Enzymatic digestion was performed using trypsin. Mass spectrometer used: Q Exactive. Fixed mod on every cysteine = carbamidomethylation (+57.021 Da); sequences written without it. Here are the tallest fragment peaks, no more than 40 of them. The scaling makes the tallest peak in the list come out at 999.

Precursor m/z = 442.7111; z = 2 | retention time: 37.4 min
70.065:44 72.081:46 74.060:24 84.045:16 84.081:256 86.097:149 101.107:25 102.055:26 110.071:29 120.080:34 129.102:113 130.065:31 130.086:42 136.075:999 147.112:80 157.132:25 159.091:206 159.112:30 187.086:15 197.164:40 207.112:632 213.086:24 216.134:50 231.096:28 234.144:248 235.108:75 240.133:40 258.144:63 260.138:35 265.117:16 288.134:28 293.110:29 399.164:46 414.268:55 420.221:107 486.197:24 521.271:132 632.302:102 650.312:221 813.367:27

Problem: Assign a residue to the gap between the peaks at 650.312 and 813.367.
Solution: Delta = 163.055; match: tyrosine (Y) (residue mass 163.063).

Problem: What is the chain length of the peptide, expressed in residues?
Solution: 7 amino acid residues.

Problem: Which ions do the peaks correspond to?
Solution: 147.112 = y1, 234.144 = y2, 420.221 = y3, 521.271 = y4, 650.312 = y5, 813.367 = y6, 235.108 = b2, 129.102 = y1-H2O, 130.086 = y1-NH3, 216.134 = y2-H2O, 632.302 = y5-H2O, 207.112 = a2, 213.086 = internal-ET-H2O, 231.096 = internal-ET, 260.138 = internal-TW-CO, 265.117 = internal-YE-CO, 288.134 = internal-TW, 293.110 = internal-YE, 74.060 = imm T, 84.045 = imm E-H2O, 84.081 = imm K-NH3, 101.107 = imm K, 102.055 = imm E, 136.075 = imm Y, 159.091 = imm W

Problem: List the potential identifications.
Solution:
1. AYETWSK, 0.99

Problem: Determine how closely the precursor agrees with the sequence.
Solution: Compared with the calculated m/z (442.7111), the error amounts to +0.1 ppm.

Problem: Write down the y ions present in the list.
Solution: y1, y2, y3, y4, y5 and y6.

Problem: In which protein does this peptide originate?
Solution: ALDH (MEDL_14131, A0A8S3QX95), residues 93 to 99; number of other genes with the same peptide: 2.

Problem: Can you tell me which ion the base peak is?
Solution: The signal at m/z 136.075 is annotated imm Y: the immonium ion of tyrosine.